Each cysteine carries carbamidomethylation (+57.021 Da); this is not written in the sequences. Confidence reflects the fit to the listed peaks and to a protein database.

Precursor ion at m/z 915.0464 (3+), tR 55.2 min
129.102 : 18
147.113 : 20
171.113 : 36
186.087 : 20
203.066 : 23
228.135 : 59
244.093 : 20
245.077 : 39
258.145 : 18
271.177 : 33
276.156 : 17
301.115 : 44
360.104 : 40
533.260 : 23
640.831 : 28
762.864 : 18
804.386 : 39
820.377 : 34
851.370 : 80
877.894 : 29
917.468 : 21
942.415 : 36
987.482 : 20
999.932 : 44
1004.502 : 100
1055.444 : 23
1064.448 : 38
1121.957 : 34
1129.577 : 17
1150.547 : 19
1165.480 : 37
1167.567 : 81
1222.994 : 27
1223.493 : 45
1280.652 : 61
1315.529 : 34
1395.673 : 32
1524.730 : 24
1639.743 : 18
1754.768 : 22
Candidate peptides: {"IGGADSDEDEDDEDLYSIRDEQEK": 0.99}
PTMs: none | Theoretical neutral mass: 2742.1264 Da | Error: -3.3 ppm | Explained intensity: 91% | Bond coverage: 21 of 23 | Source protein: Protein phosphatase 2C domain-containing protein (TGME49_202610, S8GEE0) | Protein's organism: Toxoplasma gondii
Assignments: 129.102 -> y1-H2O; 147.113 -> y1; 171.113 -> b2; 186.087 -> int(GGA); 203.066 -> int(DS); 228.135 -> b3; 244.093 -> int(GAD); 245.077 -> int(DE); 258.145 -> y2-H2O; 276.156 -> y2; 301.115 -> int(GGAD); 360.104 -> int(DED); 533.260 -> y4; 640.831 -> y10(2+); 762.864 -> y12(2+); 804.386 -> y6; 820.377 -> y13(2+); 877.894 -> y14(2+); 917.468 -> y7; 942.415 -> y15(2+); 987.482 -> y8-NH3; 999.932 -> y16(2+); 1004.502 -> y8; 1055.444 -> y17-H2O(2+); 1064.448 -> y17(2+); 1121.957 -> y18(2+); 1150.547 -> y9-NH3; 1165.480 -> y19(2+); 1167.567 -> y9; 1222.994 -> y20(2+); 1223.493 -> y20(2+) 13C; 1280.652 -> y10; 1315.529 -> y23(2+); 1395.673 -> y11; 1524.730 -> y12; 1639.743 -> y13; 1754.768 -> y14

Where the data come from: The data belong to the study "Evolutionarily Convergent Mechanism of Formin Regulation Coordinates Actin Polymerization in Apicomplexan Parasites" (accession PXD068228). Material from Toxoplasma gondii ME49 was analysed. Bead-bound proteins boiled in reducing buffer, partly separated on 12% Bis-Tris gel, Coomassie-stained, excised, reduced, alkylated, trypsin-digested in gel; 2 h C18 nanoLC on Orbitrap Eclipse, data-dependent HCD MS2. Conditions of this sample: strain: ME49; extract: in-gel tryptic digest. Enzymatic digestion was performed using trypsin. Data acquired on Orbitrap Eclipse.